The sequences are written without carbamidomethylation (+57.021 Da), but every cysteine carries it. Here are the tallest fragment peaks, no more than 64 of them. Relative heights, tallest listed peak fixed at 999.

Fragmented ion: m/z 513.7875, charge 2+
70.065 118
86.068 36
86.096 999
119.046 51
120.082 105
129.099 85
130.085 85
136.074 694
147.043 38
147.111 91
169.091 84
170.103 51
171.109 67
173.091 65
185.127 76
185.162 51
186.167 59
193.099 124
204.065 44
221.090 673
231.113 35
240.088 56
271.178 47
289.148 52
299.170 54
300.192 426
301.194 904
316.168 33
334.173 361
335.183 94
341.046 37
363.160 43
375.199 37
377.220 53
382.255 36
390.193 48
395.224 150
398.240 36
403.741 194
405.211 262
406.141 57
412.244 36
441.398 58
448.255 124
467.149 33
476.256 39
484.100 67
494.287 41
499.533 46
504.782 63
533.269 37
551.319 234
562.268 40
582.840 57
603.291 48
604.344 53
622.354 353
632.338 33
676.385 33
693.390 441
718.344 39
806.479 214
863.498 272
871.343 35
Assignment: YGLAAGVFTK (confidence 99%)
PTMs: none
Molecular formula: C49H75N11O13
Theoretical neutral mass: 1025.5546 Da
Precursor error: +5.7 ppm
Bond coverage: 8 of 9
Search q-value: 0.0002
Precursor neutral mass: 1025.560 Da
Marked peaks: 86.096 is immonium L/I | 120.082 is immonium F | 130.085 is y1-NH3+ | 136.074 is immonium Y | 147.111 is y1+ | 185.127 is int. LA | 193.099 is a2+ | 221.090 is b2+ | 299.170 is int. AAGV | 316.168 is b3-H2O+ | 334.173 is b3+ | 375.199 is int. AGVF | 377.220 is y3-H2O+ | 395.224 is y3+ | 403.741 is y8++ | 405.211 is b4+ | 448.255 is a5+ | 476.256 is b5+ | 504.782 is precursor-H2O++ | 533.269 is b6+ | 551.319 is y5+ | 604.344 is y6-H2O+ | 622.354 is y6+ | 632.338 is b7+ | 693.390 is y7+ | 806.479 is y8+ | 863.498 is y9+

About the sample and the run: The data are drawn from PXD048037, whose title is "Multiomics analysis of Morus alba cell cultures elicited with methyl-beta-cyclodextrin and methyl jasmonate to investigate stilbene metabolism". Sample from Morus alba. Conditions of this sample: material: suspension culture cells; extract: total protein, phenol extraction, tryptic digest; time: 72 h. Proteolytic enzyme: trypsin. Acquisition details: instrument 6550 iFunnel Q-TOF LC/MS, fragmentation CID.